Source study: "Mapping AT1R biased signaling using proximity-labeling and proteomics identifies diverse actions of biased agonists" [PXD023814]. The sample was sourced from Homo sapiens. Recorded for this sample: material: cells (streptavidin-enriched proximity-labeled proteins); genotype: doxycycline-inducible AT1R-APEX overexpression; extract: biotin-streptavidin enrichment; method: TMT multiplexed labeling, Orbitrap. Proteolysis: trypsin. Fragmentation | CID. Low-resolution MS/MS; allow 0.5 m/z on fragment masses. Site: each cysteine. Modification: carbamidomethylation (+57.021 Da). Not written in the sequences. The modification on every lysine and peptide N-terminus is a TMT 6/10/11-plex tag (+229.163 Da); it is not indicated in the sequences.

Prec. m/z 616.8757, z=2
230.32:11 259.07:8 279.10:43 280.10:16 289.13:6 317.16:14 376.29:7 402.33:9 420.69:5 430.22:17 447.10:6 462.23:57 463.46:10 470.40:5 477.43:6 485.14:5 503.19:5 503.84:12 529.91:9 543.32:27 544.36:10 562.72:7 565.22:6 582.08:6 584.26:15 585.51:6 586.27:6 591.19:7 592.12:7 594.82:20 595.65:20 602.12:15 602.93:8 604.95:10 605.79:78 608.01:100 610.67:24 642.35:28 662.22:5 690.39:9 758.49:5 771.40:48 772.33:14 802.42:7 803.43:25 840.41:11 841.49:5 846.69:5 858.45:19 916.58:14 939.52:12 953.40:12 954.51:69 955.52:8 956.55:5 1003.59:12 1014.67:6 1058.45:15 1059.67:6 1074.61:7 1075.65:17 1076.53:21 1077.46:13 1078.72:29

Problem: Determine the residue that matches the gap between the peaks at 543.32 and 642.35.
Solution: Subtraction gives 99.03, which matches the residue mass of valine (V) (99.07).

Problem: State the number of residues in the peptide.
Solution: The peptide has 9 residues.

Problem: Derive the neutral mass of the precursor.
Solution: 1231.737 Da, the result of (m/z minus 1.00728) times 2.

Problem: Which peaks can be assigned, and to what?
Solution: 462.23 [y4], 591.19 [y5 +E], 690.39 [y6 +V], 803.43 [y7 +L], 916.58 [y8 +I], 317.16 [b1 +S], 430.22 [b2 +I], 543.32 [b3 +L], 642.35 [b4 +V], 771.40 [b5 +E], 858.45 [b6 +S], 1058.45 [b8 +VT], 259.07 [y2-17], 840.41 [b6-18], 939.52 [b7-18], 289.13 [a1], 402.33 [a2 or y7^2], 608.01 [precursor-18^2], 544.36 [b3 M+1], 772.33 [b5 M+1], 841.49 [b6-18 M+1]

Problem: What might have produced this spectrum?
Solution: SILVESVTR (almost certain, 99%)

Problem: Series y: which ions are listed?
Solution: y4, y5, y6, y7 and y8.

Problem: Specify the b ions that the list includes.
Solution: b1, b2, b3, b4, b5, b6 and b8.

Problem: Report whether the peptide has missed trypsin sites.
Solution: It has none.

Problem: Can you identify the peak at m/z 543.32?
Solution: m/z 543.32 is labelled b3, which refers to the first 3 residues (SIL), charge 1+.